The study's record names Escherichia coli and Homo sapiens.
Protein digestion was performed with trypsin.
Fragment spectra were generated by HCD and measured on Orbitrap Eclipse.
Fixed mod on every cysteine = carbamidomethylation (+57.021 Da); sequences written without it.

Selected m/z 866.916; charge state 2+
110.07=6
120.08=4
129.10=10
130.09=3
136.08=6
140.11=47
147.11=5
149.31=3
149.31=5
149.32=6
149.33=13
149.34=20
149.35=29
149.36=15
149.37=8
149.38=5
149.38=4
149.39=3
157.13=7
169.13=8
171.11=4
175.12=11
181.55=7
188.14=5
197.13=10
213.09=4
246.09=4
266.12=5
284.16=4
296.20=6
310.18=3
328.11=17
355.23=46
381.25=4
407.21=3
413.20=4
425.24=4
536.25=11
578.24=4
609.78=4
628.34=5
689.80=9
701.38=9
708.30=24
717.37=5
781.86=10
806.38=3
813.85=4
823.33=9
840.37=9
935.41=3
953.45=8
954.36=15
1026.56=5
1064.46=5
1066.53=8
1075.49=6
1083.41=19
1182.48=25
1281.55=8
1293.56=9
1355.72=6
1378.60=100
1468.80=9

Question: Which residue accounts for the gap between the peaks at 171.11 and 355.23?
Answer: The residue mass of lysine (K) with propionylation is 184.12, which matches the gap of 184.12.

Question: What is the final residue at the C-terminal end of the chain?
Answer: R (arginine).

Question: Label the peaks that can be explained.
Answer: 169.13 = int. PV-CO; 171.11 = b_2; 175.12 = y_1; 197.13 = int. PV; 296.20 = int. PVV; 355.23 = b_3; 381.25 = int. K[+56.0262]PV; 407.21 = y_3; 425.24 = int. PVVE; 536.25 = y_4; 689.80 = y_12^2; 708.30 = y_6; 781.86 = y_13^2; 823.33 = y_7; 954.36 = y_8; 1083.41 = y_9; 1182.48 = y_10; 1281.55 = y_11; 1378.60 = y_12

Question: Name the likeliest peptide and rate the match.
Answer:
#1 VAK[+56.0262]PVVEMDGDEMTR (prob. 90%)

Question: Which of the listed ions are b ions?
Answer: b2 and b3.